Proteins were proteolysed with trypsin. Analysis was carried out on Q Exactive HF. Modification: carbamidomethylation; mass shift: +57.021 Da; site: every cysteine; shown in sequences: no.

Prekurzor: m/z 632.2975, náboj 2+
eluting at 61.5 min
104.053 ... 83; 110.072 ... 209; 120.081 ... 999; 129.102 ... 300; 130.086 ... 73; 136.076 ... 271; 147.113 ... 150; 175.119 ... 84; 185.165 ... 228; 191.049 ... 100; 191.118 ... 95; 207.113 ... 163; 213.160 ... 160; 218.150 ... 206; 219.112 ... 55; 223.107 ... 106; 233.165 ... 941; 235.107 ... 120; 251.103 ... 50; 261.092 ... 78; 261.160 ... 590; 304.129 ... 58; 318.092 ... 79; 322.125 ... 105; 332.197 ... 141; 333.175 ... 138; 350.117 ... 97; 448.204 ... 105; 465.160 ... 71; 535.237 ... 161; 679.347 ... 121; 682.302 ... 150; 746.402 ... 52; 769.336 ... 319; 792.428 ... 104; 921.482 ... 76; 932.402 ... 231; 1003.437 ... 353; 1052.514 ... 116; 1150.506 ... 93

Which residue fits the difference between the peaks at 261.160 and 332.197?
The distance between the peaks is 71.037, which fits the residue mass of alanine (A), 71.037.

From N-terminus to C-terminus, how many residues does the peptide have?
It has 11 residues.

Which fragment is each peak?
147.113: y1+ +K
218.150: y2+ +A
333.175: y3+ +D
448.204: y4+ +D
535.237: y5+ +S
682.302: y6+ +F
769.336: y7+ +S
932.402: y8+ +Y
1003.437: y9+ +A
1150.506: y10+ +F
261.160: b2+ +IF
332.197: b3+ +A
129.102: y1-H2O+
130.086: y1-NH3+
233.165: a2+
191.118: int. FA-CO
207.113: int. AY-CO
219.112: int. FA
223.107: int. YS-CO
235.107: int. AY
251.103: int. YS
318.092: int. SDD
465.160: int. FSDD
120.081: immonium F
136.076: immonium Y

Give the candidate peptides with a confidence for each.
{"IFAYSFSDDAK": 0.99}